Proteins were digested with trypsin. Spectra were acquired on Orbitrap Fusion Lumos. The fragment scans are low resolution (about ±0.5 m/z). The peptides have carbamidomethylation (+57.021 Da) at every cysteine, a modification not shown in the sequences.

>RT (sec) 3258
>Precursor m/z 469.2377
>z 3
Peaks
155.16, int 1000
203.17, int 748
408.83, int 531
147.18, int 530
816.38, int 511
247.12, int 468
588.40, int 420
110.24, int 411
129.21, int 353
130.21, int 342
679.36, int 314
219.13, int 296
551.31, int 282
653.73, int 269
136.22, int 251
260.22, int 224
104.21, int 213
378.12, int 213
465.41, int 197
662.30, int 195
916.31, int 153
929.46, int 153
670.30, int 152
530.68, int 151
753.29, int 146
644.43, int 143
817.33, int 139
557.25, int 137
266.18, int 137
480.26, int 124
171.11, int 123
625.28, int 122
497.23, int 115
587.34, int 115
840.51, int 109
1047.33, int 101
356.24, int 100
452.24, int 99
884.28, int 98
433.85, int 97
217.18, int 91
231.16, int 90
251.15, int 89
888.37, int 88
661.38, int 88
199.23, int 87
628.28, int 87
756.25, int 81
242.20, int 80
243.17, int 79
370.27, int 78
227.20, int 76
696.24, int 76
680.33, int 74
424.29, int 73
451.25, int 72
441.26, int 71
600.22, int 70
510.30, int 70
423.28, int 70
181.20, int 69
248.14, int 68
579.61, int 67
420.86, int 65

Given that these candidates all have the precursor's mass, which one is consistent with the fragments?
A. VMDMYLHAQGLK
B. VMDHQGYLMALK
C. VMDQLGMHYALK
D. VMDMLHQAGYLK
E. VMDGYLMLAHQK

Answer: D

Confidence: 0.99
Explained peaks:
110.24  imm. H
147.18  y1
203.17  a2
231.16  b2
242.20  y2-H2O
260.22  y2
408.83  y7++
423.28  y3
465.41  y8++
480.26  y4
530.68  y9++
551.31  y5
588.40  y10++
653.73  y11++
662.30  y6-NH3
679.36  y6
680.33  y6 iso1
816.38  y7
817.33  y7 iso1
929.46  y8